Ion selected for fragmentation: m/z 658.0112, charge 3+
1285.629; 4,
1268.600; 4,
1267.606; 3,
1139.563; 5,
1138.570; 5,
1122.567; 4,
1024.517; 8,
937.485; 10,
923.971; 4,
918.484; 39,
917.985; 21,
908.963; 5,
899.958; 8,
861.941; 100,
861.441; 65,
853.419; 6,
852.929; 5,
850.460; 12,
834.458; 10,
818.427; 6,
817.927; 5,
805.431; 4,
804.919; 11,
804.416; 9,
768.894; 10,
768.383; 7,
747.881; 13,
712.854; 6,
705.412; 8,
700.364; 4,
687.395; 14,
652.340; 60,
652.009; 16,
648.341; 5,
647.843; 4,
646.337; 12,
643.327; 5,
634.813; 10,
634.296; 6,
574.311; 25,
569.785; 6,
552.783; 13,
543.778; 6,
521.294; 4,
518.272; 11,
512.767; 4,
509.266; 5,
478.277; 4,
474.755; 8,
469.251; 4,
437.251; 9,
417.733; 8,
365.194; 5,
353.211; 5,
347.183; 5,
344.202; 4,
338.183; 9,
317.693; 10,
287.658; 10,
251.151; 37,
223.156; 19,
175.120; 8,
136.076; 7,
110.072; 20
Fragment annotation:
ion	m/z
p-NH3+++	652.340
internal HL	251.151
y4	574.311
imm. H	110.072
internal HL-CO	223.156
p-H2O+++	652.009
y5	687.395
b10-H2O++	552.783
y6	850.460
b9++	518.272
b7	834.458
y7	937.485
y4++	287.658
b11-NH3++	634.813
b5++	317.693
y2	338.183
y3	437.251
b8++	474.755
y8	1024.517
y1	175.120
b6	705.412
b7++	417.733
y15-NH3++	899.958
imm. Y	136.076
b13++	768.383
y9++	569.785
b14++ isotope	818.427
y9 isotope	1139.563
b11++	643.327
b6++	353.211
b14++	817.927
b9-H2O++	509.266
y9	1138.570
internal HLN	365.194
y8++	512.767
b4	521.294
b11-NH3	1268.600
b10	1122.567
y5++	344.202
b11	1285.629
y7++	469.251
internal HLNL	478.277
y10	1267.606
Top hit: RHLNLAENSSYIHVYR
How sure: firm, 99%
Next best: n/a
Modified residues: none
Bond coverage: 12 of 15
Protein: Protein kinase C and casein kinase substrate in neurons protein 1 (PACSIN1, Q9BY11)
Residues: 254-269
Protein's organism: Homo sapiens

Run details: Biological source: Homo sapiens. The protein sample was treated with trypsin for digestion. The method of fragmentation was HCD.